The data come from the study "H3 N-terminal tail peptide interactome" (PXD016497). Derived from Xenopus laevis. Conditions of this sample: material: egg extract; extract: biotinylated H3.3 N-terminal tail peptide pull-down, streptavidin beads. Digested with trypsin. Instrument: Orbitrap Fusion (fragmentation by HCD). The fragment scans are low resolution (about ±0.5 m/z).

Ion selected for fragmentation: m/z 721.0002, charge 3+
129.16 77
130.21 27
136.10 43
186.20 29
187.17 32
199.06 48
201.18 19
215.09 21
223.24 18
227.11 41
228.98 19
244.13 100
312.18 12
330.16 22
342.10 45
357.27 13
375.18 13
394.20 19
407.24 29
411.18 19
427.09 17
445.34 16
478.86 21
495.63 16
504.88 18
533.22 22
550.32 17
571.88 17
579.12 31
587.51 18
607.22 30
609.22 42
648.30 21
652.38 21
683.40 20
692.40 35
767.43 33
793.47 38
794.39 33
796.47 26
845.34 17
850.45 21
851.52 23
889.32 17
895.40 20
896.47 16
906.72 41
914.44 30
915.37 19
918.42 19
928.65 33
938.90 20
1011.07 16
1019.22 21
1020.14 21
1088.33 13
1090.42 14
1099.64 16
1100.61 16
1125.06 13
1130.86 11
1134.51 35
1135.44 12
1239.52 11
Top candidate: GKYDDITPEDIM(+15.99)SAAMYPK, probability 98%
Elemental formula: C94H145N21O33S2 | Calculated mass: 2159.9755 Da | Error: +1.5 ppm | Matched intensity: 38% | Bond coverage: 12 of 18 | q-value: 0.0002 | Organism: Xenopus laevis | Order taken from the database: G1-K2, P8-E9, S13-A14, A15-M16, P18-K19
Annotated peaks: 244.13: y2; 407.24: y3; 609.22: y5; 767.43: y7; 914.44: y8; 571.88: y10^2; 906.72: y16^2; 186.20: b2; 579.12: b5; 692.40: b6; 793.47: b7; 1134.51: b10; 129.16: y1-18; 136.10: imm Y; 915.37: y8 13C; 1135.44: b10 13C